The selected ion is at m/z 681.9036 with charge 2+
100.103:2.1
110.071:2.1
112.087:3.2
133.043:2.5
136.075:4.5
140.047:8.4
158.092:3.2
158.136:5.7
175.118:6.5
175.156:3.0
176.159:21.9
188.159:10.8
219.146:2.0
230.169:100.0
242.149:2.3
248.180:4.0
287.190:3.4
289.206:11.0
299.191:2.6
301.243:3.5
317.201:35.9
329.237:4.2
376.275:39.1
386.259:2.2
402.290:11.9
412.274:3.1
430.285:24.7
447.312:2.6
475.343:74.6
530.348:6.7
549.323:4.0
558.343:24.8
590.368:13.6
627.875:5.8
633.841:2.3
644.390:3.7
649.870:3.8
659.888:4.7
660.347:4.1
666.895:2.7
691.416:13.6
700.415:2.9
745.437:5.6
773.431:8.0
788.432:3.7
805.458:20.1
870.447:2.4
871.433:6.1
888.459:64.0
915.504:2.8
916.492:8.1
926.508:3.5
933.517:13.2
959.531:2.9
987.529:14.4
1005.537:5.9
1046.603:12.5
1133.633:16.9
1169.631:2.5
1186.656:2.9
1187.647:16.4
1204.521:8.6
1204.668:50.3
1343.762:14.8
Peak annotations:
  376.275 y1
  475.343 y2
  590.368 y3
  691.416 y4
  805.458 y5
  933.517 y6
  1046.603 y7
  317.201 b1
  430.285 b2
  558.343 b3
  773.431 b5
  888.459 b6
  987.529 b7
  788.432 y5-NH3
  915.504 y6-H2O
  916.492 y6-NH3
  412.274 b2-H2O
  870.447 b6-H2O
  871.433 b6-NH3
  289.206 a1
  402.290 a2
  530.348 a3
  745.437 a5
  959.531 a7
  242.149 int. LQ
  230.169 tag ion
Top hit: [+229.1629]-SLQNTDVK[+229.1629]
ID confidence: almost certain
Elemental formula: C53[13C]8H105N13[15N]2O19
Calculated monoisotopic mass: 1361.7920 Da
Intensity explained: 67%
Backbone bonds with an ion: 7 of 7
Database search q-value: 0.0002
Order not shown by the fragments: none

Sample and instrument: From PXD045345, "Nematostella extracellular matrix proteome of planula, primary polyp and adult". Sample from Nematostella vectensis. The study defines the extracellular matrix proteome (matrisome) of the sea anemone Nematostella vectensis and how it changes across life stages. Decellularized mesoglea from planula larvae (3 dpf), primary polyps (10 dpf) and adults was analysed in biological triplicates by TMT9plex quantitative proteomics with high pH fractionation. Sample conditions: material: decellularized mesoglea (extracellular matrix). The peptides result from digestion with trypsin. For these measurements the instrument was Q Exactive.